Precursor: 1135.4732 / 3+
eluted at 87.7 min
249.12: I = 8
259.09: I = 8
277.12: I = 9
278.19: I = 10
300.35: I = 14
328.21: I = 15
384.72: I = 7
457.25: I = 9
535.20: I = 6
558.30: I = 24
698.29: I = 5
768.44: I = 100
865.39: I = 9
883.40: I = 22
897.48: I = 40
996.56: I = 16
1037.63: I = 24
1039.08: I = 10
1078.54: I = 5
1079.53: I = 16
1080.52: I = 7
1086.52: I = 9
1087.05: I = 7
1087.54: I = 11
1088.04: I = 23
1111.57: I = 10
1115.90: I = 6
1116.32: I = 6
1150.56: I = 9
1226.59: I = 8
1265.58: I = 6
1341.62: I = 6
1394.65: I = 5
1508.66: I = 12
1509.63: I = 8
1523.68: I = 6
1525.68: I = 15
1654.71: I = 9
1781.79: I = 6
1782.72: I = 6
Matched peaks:
328.21 → y2
457.25 → y3
558.30 → y4
768.44 → y6
384.72 → y6++
897.48 → y7
996.56 → y8
1111.57 → y9
1226.59 → y10
1341.62 → y11
277.12 → b2
535.20 → b4
883.40 → b7
1079.53 → b9
1150.56 → b10
1265.58 → b11
1394.65 → b12
1523.68 → b13
1525.68 → y13-H3PO4
1654.71 → y14-H3PO4
865.39 → b7-H2O
249.12 → a2
259.09 → EE internal
Leading candidate: FEEESK(+4)EPVADEEEEDS(ph)DDDVEPITEFR(+6) (high)
Modifications: a SILAC label on K6, phosphorylation on S17 and a heavy SILAC label on R28
Theoretical neutral mass: 3403.3909 Da
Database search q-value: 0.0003
Source protein: Methylosome subunit pICln (CLNS1A, P54105)
Protein positions: 86-113
Measured neutral mass: 3403.398 Da

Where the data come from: Sample: Homo sapiens. Experimental condition: strain: Jurkat (CD22BBz CAR clone) co-incubated with NALM6; material: cells; time: 15 min co-incubation; extract: phosphopeptides (TiO2 and Fe-NTA enrichment); fraction: high pH fraction 11. The digesting enzyme was trypsin. Fragmentation was carried out by HCD, with Q Exactive HF-X as the instrument.